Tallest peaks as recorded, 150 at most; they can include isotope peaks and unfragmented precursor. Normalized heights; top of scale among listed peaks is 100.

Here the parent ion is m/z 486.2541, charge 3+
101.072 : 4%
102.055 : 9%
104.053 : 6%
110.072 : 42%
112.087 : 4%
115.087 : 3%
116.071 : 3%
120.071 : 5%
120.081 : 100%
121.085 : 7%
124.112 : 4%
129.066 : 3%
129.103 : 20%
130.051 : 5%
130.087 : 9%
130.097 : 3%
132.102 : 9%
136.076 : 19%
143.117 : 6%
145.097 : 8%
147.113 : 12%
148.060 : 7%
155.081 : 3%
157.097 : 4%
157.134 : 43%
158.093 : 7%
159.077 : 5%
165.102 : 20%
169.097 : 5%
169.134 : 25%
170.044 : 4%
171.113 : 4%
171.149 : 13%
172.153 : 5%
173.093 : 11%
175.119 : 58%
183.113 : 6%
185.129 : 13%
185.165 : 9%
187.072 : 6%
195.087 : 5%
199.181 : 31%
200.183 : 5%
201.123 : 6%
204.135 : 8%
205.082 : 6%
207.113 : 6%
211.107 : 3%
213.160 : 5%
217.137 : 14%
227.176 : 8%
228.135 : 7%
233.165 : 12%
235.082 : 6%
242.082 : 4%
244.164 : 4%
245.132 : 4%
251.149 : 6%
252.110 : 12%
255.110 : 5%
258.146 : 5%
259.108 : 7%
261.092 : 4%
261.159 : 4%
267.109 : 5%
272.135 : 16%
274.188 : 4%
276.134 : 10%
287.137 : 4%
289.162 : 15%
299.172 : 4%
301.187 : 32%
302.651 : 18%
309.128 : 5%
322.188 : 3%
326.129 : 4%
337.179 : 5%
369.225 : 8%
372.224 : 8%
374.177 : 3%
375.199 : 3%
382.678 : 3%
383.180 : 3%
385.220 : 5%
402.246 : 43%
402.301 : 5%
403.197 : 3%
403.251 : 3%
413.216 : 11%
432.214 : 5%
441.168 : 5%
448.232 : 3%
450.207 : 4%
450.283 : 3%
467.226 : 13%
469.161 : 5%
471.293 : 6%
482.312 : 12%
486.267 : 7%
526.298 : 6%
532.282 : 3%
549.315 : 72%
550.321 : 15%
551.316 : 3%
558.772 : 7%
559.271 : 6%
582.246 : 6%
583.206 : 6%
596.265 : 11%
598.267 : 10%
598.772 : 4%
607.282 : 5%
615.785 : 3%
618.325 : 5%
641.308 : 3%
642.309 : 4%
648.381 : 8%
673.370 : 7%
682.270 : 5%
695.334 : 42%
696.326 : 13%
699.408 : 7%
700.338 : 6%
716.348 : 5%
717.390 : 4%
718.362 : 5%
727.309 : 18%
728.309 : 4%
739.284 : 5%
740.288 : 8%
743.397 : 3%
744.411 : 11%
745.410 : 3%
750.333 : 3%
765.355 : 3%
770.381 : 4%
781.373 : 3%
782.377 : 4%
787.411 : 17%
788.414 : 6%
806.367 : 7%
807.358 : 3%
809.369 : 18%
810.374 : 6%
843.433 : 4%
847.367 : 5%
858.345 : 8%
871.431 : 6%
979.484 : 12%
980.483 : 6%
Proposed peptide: IINHGC[Carbamidomethyl]NVFINR [99%]
Modified residues: carbamidomethylation on C6; Molecular formula: C63H101N21O17S; Calculated mass: 1455.7405 Da; Mass error: -0.0 ppm; Backbone bonds with an ion: 9 of 11; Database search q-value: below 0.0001; Protein match: T-complex protein 1 subunit beta (EmuJ_000702700, A0A068Y3Z8); Residues: 363-374; Neutral mass: 1455.740 Da; Order not fixed by the main ion series: G5-C6
Interpreted peaks:
- 120.081: immonium F
- 549.315: y4
- 175.119: y1
- 402.246: y3
- 695.334: b6
- 110.072: immonium H
- 199.181: a2
- 809.369: b7
- 272.135: y2-NH3
- 289.162: y2
- 550.321: y4+i
- 979.484: y8
- 227.176: b2
- 648.381: y5
- 158.093: y1-NH3
- 558.772: y9^2
- 121.085: immonium F+i
- 980.483: y8+i
- 810.374: b7+i
- 559.271: y9^2+i
- 309.128: int(NHG)
- 385.220: y3-NH3
- 607.282: y10-NH3^2
- 200.183: a2+i
- 469.161: int(NHGC[Carbamidomethyl])
- 112.087: immonium R-NH3
- 781.373: a7
- 403.251: y3+i
Probably mixed in: LMEMYER (2+, m/z 486.22): b2 245.132, b3 374.177, y3 467.226, y4 598.267, y5 727.309, y6 858.345

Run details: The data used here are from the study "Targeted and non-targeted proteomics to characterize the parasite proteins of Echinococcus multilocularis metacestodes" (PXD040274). Source organism: Echinococcus multilocularis. Sample conditions: material: metacestode vesicle tissue; method: nanoLC C18, Q Exactive, data-dependent label-free. The proteins had been digested by trypsin. The spectra were recorded with HCD fragmentation.